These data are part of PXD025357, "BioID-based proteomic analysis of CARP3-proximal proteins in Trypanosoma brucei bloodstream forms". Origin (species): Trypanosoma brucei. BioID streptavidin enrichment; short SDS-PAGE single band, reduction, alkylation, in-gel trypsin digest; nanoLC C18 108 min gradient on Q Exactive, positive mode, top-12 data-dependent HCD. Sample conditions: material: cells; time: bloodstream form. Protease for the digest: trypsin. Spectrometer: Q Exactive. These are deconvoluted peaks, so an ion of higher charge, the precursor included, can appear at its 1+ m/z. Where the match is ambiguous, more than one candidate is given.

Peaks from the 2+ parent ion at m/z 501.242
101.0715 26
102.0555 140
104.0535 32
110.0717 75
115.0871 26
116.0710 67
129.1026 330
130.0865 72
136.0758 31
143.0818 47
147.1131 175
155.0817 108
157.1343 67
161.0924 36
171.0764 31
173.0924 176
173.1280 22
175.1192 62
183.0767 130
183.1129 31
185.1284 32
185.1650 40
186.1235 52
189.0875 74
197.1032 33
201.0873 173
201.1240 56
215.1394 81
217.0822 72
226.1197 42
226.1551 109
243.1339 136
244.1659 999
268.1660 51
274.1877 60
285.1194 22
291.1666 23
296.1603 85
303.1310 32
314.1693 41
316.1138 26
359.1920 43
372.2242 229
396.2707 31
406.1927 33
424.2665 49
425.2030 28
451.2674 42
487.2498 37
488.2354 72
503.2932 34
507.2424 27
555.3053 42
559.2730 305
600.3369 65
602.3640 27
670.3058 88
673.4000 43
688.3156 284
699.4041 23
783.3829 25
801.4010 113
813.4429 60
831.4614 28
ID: EALEAEDPK (prob. 99%)
PTMs: none | Molecular formula: C42H68N10O18 | Monoisotopic mass: 1000.4713 Da | Matched intensity: 66% | Bonds covered: 7 of 8 | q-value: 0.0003 | Observed mass: 1000.469 Da
Peaks accounted for:
101.0715 26 ?
102.0555 140 a1
104.0535 32 ?
110.0717 75 ?
115.0871 26 ?
116.0710 67 ?
129.1026 330 y1-H2O
130.0865 72 y1-NH3
136.0758 31 ?
143.0818 47 ?
147.1131 175 y1
155.0817 108 ?
157.1343 67 int. AL-CO
161.0924 36 ?
171.0764 31 ?
173.0924 176 a2
173.1280 22 ?
175.1192 62 ?
183.0767 130 b2-H2O
183.1129 31 ?
185.1284 32 int. AL
185.1650 40 ?
186.1235 52 ?
189.0875 74 ?
197.1032 33 ?
201.0873 173 b2
201.1240 56 ?
215.1394 81 int. LE-CO
217.0822 72 ?
226.1197 42 ?
226.1551 109 y2-H2O
243.1339 136 int. LE
244.1659 999 y2
268.1660 51 ?
274.1877 60 ?
285.1194 22 ?
291.1666 23 ?
296.1603 85 b3-H2O
303.1310 32 ?
314.1693 41 b3
316.1138 26 int. AED
359.1920 43 y3
372.2242 229 ?
396.2707 31 ?
406.1927 33 ?
424.2665 49 ?
425.2030 28 b4-H2O
451.2674 42 ?
487.2498 37 ?
488.2354 72 y4
503.2932 34 ?
507.2424 27 ?
555.3053 42 ?
559.2730 305 y5
600.3369 65 ?
602.3640 27 ?
670.3058 88 y6-H2O
673.4000 43 ?
688.3156 284 y6
699.4041 23 ?
783.3829 25 y7-H2O
801.4010 113 y7
813.4429 60 ?
831.4614 28 ?